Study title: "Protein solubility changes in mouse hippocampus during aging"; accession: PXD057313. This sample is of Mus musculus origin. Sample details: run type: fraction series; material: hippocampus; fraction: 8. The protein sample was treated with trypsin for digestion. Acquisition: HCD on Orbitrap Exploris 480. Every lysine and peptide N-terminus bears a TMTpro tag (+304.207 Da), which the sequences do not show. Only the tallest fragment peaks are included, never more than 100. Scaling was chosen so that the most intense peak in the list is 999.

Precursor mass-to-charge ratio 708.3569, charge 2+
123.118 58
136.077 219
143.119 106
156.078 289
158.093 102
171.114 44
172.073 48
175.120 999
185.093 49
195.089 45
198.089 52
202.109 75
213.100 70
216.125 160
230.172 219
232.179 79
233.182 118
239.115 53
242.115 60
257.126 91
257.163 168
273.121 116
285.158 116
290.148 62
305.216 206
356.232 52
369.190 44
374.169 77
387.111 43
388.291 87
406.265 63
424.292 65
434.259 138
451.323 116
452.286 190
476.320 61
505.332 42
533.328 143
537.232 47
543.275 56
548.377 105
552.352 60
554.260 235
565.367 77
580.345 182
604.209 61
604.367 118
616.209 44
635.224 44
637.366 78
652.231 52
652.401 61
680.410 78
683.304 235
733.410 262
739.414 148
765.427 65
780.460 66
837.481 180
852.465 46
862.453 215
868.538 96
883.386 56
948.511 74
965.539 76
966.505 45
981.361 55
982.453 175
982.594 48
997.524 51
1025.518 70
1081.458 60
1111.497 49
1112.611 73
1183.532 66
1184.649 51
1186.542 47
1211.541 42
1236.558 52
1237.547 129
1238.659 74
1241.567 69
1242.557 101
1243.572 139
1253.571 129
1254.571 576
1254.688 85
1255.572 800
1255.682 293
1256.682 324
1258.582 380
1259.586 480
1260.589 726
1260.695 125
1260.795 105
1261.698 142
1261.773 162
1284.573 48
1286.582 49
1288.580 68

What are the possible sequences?
EVAEEYTDR (prob. 99%)

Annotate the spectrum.
175.120 -> y1 | 733.410 -> b4 | 554.260 -> y4 | 683.304 -> y5 | 136.077 -> imm(Y) | 862.453 -> b5 | 305.216 -> tag ion | 982.453 -> y8 | 533.328 -> b2 | 434.259 -> b1 | 604.367 -> b3 | 273.121 -> y2-NH3 | 158.093 -> y1-NH3 | 374.169 -> y3-NH3 | 1025.518 -> b6 | 406.265 -> a1 | 290.148 -> y2 | 883.386 -> y7 | 997.524 -> a6 | 537.232 -> y4-NH3 | 505.332 -> a2
Probable second peptide in the scan: FQGAGSNK, charge 2, m/z 708.91; its peaks: 451.323 -> y1 | 565.367 -> y2 | 580.345 -> b2 | 637.366 -> b3 | 652.401 -> y3 | 765.427 -> b5 | 780.460 -> y5 | 837.481 -> y6 | 852.465 -> b6 | 965.539 -> y7 | 966.505 -> b7